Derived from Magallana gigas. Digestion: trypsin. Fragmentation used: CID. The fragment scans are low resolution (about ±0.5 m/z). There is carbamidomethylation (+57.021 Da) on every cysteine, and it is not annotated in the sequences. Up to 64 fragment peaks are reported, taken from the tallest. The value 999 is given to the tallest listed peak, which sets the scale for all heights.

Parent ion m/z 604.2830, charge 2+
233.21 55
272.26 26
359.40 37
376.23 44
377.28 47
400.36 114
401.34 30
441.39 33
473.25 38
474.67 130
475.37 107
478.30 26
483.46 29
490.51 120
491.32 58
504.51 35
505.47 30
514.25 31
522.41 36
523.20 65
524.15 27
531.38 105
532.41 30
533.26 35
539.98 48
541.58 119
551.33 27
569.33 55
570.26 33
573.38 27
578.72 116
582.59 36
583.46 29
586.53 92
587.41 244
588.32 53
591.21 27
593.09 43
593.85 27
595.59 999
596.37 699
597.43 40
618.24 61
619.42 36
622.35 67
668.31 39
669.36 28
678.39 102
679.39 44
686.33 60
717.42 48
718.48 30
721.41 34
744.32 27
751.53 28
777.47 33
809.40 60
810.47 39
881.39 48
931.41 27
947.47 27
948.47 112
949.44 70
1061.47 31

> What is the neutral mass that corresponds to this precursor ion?
The neutral mass is 1206.551 Da, from (m/z − 1.00728) × 2.

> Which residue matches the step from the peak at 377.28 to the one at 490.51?
Gap: 113.23 | Match: leucine or isoleucine (L/I) | Residue mass: 113.08

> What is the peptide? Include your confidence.
EMDDVKLSDR
ID confidence: confident, 99%
Could also be: none close

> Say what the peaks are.
a2 = 233.21, y2-H2O = 272.26, b3 = 376.23, y3 = 377.28, y8 2+ = 474.67, y4 = 490.51, precursor-H2O 2+ = 595.59, y6 = 717.42, y8 = 947.47